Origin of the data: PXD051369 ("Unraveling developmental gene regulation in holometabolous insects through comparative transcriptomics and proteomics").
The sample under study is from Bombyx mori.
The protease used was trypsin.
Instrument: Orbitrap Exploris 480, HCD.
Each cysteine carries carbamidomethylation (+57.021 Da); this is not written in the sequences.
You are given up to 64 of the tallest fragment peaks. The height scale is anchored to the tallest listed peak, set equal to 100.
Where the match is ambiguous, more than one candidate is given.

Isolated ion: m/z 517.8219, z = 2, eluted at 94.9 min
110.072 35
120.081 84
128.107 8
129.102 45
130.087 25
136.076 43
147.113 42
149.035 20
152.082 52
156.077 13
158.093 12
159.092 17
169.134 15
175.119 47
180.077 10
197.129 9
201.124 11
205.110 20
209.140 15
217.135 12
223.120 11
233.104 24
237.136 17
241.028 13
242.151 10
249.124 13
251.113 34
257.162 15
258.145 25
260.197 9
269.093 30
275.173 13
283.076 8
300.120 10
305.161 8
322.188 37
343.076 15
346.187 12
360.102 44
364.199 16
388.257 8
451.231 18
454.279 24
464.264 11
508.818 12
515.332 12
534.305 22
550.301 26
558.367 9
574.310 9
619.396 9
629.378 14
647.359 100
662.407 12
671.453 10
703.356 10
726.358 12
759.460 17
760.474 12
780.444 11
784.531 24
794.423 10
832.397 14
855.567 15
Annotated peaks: 110.072 = immonium H, 129.102 = y1-H2O, 130.087 = y1-NH3, 147.113 = y1, 152.082 = a1, 180.077 = b1, 223.120 = a2, 233.104 = b2-H2O, 251.113 = b2, 257.162 = y2-H2O, 258.145 = y2-NH3, 275.173 = y2, 346.187 = b3-H2O, 364.199 = b3, 388.257 = y3, 508.818 = precursor-H2O++, 534.305 = b5, 558.367 = y5, 629.378 = b6-H2O, 671.453 = y6, 760.474 = b7, 784.531 = y7, 855.567 = y8
Ranked matches: {"[Acetyl]-HALLGLLQK": 0.85}
Mods: acetylation on the N-terminus
Backbone bonds with an ion: 8 of 8
Protein: acetyl-CoA C-acyltransferase (A0A8R2R375)
Observed mass: 1033.629 Da
Order taken from the database: none